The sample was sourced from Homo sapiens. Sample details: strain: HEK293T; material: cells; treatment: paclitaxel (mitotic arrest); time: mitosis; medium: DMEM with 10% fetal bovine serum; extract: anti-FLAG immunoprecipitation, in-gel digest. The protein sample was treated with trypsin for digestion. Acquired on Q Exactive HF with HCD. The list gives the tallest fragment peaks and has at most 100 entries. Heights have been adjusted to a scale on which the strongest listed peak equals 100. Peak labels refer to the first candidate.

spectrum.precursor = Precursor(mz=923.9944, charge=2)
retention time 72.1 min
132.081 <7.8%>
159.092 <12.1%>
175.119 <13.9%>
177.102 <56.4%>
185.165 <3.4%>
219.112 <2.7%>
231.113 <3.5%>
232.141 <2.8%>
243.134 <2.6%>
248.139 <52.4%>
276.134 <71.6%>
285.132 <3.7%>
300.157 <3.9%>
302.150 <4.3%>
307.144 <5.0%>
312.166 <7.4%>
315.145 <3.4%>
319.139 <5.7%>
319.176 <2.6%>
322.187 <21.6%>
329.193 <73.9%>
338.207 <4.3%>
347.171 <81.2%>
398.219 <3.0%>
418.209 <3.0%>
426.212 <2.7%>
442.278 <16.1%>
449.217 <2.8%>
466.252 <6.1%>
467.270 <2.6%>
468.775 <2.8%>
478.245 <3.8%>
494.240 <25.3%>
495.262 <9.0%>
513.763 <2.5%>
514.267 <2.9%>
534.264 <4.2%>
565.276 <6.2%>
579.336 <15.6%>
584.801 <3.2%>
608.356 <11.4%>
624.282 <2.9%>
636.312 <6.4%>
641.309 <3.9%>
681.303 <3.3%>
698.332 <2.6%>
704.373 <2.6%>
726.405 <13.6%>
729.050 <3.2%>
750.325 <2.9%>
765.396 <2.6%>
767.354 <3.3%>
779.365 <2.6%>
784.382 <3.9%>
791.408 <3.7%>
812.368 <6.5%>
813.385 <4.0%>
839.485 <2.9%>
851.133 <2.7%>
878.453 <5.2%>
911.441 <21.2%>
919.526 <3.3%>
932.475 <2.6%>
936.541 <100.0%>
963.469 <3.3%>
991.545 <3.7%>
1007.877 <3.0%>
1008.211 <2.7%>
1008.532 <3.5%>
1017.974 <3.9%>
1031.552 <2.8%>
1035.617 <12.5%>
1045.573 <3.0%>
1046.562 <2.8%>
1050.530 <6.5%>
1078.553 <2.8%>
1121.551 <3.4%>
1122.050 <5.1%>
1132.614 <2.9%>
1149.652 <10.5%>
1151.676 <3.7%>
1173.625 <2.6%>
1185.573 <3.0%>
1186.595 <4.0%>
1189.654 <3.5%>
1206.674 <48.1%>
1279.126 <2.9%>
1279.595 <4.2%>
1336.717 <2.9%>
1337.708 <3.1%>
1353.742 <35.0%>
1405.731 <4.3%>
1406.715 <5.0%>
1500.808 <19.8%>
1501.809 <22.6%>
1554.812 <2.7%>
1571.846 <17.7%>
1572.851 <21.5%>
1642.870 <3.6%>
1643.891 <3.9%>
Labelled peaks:
* 175.119 = y1 +R
* 232.141 = y2 +G
* 329.193 = y3 +P
* 442.278 = y4 +I
* 579.336 = y5 +H
* 726.405 = y6 +F
* 839.485 = y7 +I
* 936.541 = y8 +P
* 468.775 = y8 2+
* 1035.617 = y9 +V
* 1149.652 = y10 +N
* 1206.674 = y11 +G
* 1353.742 = y12 +F
* 1500.808 = y13 +F
* 1571.846 = y14 +A
* 1642.870 = y15 +A
* 276.134 = b2 +[Carbamidomethyl]-FA
* 347.171 = b3 +A
* 494.240 = b4 +F
* 641.309 = b5 +F
* 698.332 = b6 +G
* 812.368 = b7 +N
* 911.441 = b8 +V
* 312.166 = y3-NH3
* 1189.654 = y11-NH3
* 1336.717 = y12-NH3
* 1554.812 = y14-NH3
* 177.102 = a1
* 248.139 = a2
* 319.176 = a3
* 784.382 = a7
* 219.112 = int. AF
* 285.132 = int. FH
* 319.139 = int. FGN
* 398.219 = int. IFH
* 418.209 = int. FGNV
* 608.356 = int. PIFHI
* 1501.809 = y13 M+1
* 1572.851 = y14 M+1
Top hit: [Carbamidomethyl]-FAAFFGNVPIFHIPGR - 0.90
Modifications: carbamidomethylation on the N-terminus; Chemical formula: C91H127N23O19; Monoisotopic mass: 1845.9679 Da; Precursor error: +3.5 ppm; Share of listed intensity explained: 76%; Protein: Pre-mRNA-splicing factor ATP-dependent RNA helicase PRP16 (DHX38, Q92620); Position in protein: 692-707; Measured neutral mass: 1845.974 Da